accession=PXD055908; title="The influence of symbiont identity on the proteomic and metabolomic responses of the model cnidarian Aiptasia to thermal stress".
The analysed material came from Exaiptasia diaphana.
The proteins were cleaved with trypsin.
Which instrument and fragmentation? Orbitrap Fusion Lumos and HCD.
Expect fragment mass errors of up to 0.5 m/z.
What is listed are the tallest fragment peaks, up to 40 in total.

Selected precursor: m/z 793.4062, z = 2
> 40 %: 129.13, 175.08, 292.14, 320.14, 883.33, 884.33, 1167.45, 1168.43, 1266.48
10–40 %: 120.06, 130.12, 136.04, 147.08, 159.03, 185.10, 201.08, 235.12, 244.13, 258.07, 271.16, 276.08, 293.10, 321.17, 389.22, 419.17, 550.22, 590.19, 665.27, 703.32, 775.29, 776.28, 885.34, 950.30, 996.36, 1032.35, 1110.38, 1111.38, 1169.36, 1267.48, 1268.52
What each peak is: [(175.08, "y1"), (389.22, "y3"), (883.33, "y7"), (996.36, "y8"), (1110.38, "y9"), (1167.45, "y10"), (1266.48, "y11"), (320.14, "b2"), (419.17, "b3"), (590.19, "b5"), (703.32, "b6"), (1032.35, "b9-18"), (129.13, "a1"), (292.14, "a2"), (120.06, "F immonium"), (136.04, "Y immonium"), (884.33, "y7 isotope"), (1111.38, "y9 isotope"), (1168.43, "y10 isotope"), (1267.48, "y11 isotope")]
Ranked matches:
- [Carbamidomethyl]-VYVGNLPYSFVDR, tentative